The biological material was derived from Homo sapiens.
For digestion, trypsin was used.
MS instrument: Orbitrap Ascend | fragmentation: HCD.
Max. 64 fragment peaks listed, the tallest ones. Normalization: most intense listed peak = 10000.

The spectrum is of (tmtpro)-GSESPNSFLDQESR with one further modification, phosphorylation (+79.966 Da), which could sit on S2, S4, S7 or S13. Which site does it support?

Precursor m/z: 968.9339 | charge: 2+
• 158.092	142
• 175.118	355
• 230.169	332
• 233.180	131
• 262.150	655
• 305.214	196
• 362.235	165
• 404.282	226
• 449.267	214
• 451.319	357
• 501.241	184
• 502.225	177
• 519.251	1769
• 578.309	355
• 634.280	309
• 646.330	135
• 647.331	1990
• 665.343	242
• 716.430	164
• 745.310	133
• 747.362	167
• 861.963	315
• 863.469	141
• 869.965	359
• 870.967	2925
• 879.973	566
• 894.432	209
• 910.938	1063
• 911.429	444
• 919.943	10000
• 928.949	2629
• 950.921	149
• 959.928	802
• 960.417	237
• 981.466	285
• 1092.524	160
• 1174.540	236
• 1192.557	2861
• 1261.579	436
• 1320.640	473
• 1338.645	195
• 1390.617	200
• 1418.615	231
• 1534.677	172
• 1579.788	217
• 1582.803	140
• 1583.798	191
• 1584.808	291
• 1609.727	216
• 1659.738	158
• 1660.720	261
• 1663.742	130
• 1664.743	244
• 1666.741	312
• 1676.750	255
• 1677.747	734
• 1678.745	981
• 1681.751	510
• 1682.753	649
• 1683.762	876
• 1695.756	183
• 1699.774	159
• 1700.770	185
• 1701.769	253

Checked against b2+ at 449.267 and b3+ at 578.309: S4 fits, no fit for S2. What is seen for b4+ at 745.310, y8+ at 981.466 and y10+ at 1192.557 fits S4 and does not fit S7. The observation of y2+ at 262.150, y4+ at 519.251 and y10+ at 1192.557 is consistent with S4 and inconsistent with S13. The answer is S4, corresponding to (tmtpro)-GSES(ph)PNSFLDQESR.

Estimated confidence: 0.99
Interpreted peaks: parent-H3PO4++ = 919.94, y10+ = 1192.56, b4-H3PO4+ = 647.33, y4+ = 519.25, parent-H2O++ = 959.93, y2+ = 262.15, b10-H3PO4+ = 1320.64, y11-H3PO4+ = 1261.58, y1+ = 175.12, b3+ = 578.31, y5+ = 634.28, y8+ = 981.47, parent-NH3++ = 960.42, y10-H2O+ = 1174.54, b10+ = 1418.62, b2+ = 449.27, y7+ = 894.43, y12-H3PO4+ = 1390.62, whole tag = 305.21, y4-H2O+ = 501.24, y4-NH3+ = 502.23, y6+ = 747.36, b1+ = 362.24, b8-H3PO4+ = 1092.52, y1-NH3+ = 158.09, b4+ = 745.31